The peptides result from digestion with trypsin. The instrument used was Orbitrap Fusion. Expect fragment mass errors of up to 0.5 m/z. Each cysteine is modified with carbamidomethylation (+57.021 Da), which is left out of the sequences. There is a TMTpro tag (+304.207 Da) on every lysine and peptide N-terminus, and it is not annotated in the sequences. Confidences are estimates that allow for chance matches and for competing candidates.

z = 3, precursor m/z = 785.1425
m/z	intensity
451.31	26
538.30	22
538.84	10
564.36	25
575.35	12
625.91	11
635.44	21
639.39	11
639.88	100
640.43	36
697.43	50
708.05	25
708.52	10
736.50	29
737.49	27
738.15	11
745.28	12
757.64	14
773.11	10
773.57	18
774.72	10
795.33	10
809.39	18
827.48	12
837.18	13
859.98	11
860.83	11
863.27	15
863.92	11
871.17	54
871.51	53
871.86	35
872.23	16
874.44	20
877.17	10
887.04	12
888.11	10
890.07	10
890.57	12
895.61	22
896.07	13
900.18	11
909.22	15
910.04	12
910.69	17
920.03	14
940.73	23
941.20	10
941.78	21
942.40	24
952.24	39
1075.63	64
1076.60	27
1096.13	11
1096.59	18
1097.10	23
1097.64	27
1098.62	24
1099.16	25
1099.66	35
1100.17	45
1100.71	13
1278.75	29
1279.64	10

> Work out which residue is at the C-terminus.
Lysine (K)

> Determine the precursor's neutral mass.
Neutral mass = 3 × (m/z − 1.00728) = 2352.406 Da.

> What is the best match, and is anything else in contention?
1. KLGNQEPGGQTALK (very strong, 99%)

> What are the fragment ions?
y1 451.31; y8^2+ 538.30; y2 564.36; b5^2+ 575.35; y3 635.44; b6^2+ 639.88; b8-H2O^2+ 708.05; y4 736.50; b10^2+ or y13^2+ 809.39; b11^2+ 859.98; b3-NH3 890.57; b12^2+ 895.61; b13^2+ 952.24; y8 1075.63; y8 13C 1076.60; b6 1278.75; b6 13C 1279.64

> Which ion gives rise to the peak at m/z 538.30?
m/z 538.30, ion y8^2+, the last 8 residues (PGGQTALK), charge 2+.

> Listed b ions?
b5, b6, b11, b12 and b13.

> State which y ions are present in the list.
y1, y2, y3, y4 and y8.

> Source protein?
Serpin family F member 2 (SERPINF2, F7BTD3), residues 154 to 167; it is shared, with other genes numbering 1.